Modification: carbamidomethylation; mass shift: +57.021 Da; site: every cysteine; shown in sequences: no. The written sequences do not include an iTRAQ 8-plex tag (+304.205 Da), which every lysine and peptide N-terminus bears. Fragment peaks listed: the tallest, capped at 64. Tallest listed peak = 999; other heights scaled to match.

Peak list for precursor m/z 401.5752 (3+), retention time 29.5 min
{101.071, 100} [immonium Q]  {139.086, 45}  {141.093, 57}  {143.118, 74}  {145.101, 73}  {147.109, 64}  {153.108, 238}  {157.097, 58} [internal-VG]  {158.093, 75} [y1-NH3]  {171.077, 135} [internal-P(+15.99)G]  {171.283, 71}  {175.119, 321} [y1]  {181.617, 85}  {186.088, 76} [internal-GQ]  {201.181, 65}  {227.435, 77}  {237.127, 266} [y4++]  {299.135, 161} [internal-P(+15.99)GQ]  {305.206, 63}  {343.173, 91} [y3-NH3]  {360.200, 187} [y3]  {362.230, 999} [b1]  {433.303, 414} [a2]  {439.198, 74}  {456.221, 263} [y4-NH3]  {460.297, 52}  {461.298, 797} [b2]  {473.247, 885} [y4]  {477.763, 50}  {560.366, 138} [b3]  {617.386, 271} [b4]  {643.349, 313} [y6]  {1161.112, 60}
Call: GVVGLP(+15.99)GQR (highly likely, 90%)
Chemical formula: C45[13C]7H91N16[15N]O15 | Precursor mass error: -4.0 ppm | Measured neutral mass: 1201.704 Da | Order not shown by the fragments: G7-Q8

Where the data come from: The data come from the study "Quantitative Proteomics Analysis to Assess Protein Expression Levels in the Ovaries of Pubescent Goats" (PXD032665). Sampled organism(s): Capra hircus. Sample conditions: strain: Anhui white goat; material: ovary; itraq mix: prepubertal and pubertal ovaries. The peptides result from digestion with trypsin. Instrument | Q Exactive HF.